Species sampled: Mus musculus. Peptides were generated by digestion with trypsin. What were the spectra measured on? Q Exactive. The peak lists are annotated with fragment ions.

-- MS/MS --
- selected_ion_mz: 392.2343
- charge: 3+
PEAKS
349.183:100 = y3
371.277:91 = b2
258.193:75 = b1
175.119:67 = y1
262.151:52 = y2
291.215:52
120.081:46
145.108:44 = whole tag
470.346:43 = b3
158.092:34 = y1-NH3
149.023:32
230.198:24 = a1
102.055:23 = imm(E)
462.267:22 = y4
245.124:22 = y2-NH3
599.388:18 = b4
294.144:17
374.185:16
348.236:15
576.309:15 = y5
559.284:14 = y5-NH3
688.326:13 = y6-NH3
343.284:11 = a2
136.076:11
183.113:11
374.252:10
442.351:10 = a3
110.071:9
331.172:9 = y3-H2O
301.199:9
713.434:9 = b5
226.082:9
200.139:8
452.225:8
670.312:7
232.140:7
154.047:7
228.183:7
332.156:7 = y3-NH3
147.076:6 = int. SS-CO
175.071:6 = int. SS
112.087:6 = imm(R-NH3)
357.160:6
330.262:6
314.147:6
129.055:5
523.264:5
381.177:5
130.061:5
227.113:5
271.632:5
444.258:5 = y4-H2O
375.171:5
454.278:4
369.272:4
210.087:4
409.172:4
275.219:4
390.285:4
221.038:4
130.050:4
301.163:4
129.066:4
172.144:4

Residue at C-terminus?
Arginine, R.

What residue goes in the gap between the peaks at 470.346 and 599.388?
Gap: 129.042 | Match: glutamate (E) | Residue mass: 129.043

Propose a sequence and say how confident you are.
(+144.10)-LIVENLSSR [0.99]

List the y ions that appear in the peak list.
y1, y2, y3, y4 and y5.